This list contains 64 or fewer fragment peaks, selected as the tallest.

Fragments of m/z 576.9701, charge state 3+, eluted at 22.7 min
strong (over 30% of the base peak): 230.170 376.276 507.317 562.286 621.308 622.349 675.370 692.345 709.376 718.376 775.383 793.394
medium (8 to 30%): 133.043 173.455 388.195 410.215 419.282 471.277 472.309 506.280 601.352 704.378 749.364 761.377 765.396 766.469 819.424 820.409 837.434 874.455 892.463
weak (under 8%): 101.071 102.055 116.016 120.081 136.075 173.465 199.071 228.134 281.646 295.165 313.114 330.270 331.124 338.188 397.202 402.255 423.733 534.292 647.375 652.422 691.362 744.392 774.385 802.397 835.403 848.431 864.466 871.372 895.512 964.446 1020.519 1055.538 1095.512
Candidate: (tmt)-FEDATVQSDMK(tmt) 99%
Calculated monoisotopic mass: 1727.8806 Da
Mass error: +4.6 ppm
Bonds covered: 9 of 10
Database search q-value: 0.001
Neutral mass: 1727.888 Da
Annotated peaks: 793.394 is b5, 709.376 is y4, 775.383 is b5-H2O, 376.276 is y1, 507.317 is y2, 692.345 is b4, 621.308 is b3, 230.170 is cleaved tag, 622.349 is y3, 892.463 is b6, 837.434 is y5, 820.409 is y5-NH3, 410.215 is y5-H2O 2+, 874.455 is b6-H2O, 765.396 is a5, 819.424 is y5-H2O, 506.280 is b2, 864.466 is a6, 228.134 is internal VQ, 101.071 is immonium Q, 1020.519 is b7, 691.362 is y4-H2O, 120.081 is immonium F, 313.114 is internal QSD-H2O, 102.055 is immonium E, 331.124 is internal QSD

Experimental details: Sampled organism(s): Homo sapiens. The sample: material: sperm from semen; clinical group: normal. Digest: trypsin. Fragmentation by HCD; spectra measured on Orbitrap Fusion.